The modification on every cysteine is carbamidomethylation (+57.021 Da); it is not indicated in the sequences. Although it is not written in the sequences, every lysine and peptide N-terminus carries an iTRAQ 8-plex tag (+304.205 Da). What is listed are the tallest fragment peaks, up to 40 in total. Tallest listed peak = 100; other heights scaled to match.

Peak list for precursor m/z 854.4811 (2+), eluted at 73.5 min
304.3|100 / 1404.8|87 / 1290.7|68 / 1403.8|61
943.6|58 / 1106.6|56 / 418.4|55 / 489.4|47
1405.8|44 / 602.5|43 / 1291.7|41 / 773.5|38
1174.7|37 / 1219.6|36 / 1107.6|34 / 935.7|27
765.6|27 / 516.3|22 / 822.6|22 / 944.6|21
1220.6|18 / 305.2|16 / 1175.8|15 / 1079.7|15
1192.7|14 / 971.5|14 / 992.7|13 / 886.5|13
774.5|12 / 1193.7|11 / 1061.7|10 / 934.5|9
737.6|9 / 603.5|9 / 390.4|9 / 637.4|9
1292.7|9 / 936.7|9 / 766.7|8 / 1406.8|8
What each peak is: y2 +ER (304.3), y4 +PD (516.3), y7 +GSI (773.5), y8 +L (886.5), y9 +G (943.6), y10 +Y (1106.6), y11 +L (1219.6), y12 +A (1290.7), b1 +L (418.4), b2 +A (489.4), b3 +L (602.5), b4 +Y (765.6), b5 +G (822.6), b6 +L (935.7), b7 +G (992.7), b8 +S (1079.7), b9 +I (1192.7), b11 +PD (1404.8), b8-H2O (1061.7), b9-H2O (1174.7), a1 (390.4), a4 (737.6), b3 13C (603.5), b4 13C (766.7), y7 13C (774.5), b6 13C (936.7), y9 13C (944.6), y10 13C (1107.6), b9-H2O 13C (1175.8), b9 13C (1193.7), y11 13C (1220.6), y12 13C (1291.7), b11 13C (1405.8)
Top candidate: LALYGLGSIPDER, confident, 99%
Molecular formula: C70[13C]7H126N19[15N]O23 | Monoisotopic mass: 1706.9510 Da | Matched intensity: 89% | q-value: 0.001 | Source protein: Double-strand break repair protein MRE11 (Mre11, Q9JIM0) | Residues: 176-188

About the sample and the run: This sample is of Rattus rattus origin. Sample details: material: INS-1E insulinoma cells; strain: INS-1E. Enzyme: trypsin. Instrument: LTQ Orbitrap Velos, CID. The fragment scans are low resolution (about ±0.5 m/z).